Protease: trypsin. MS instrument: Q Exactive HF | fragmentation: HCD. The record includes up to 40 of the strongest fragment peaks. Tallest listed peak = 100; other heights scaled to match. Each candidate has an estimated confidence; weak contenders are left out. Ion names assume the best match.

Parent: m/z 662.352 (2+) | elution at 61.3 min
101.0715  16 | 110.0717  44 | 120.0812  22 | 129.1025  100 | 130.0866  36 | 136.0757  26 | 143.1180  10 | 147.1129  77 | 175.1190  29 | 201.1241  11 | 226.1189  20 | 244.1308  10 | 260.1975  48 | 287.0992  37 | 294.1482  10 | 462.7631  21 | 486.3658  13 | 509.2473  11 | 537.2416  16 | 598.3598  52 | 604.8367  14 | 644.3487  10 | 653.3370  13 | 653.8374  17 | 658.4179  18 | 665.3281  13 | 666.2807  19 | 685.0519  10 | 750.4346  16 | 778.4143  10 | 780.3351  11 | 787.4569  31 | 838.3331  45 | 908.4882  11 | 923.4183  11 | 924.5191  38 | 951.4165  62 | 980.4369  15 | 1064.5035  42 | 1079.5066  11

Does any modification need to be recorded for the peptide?
None to report.

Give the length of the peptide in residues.
The peptide has 12 residues.

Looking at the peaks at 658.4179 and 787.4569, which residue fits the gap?
A residue mass of 129.0426, that of glutamate (E), matches the observed gap of 129.0390.

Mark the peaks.
  147.1129 y1
  260.1975 y2
  486.3658 y4
  658.4179 y6
  787.4569 y7
  924.5191 y8
  462.7631 y8 2+
  604.8367 y11 2+
  287.0992 b3
  537.2416 b5
  666.2807 b6
  838.3331 b8
  951.4165 b9
  1064.5035 b10
  129.1025 y1-H2O
  130.0866 y1-NH3
  509.2473 a5
  923.4183 a9
  653.8374 prec-NH3 2+
  110.0717 imm H

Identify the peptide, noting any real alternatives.
DGNLHEGDIILK
ID confidence: confident, 99%

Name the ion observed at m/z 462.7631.
That peak, m/z 462.7631, is y8 2+: the last 8 residues (HEGDIILK), charge 2+.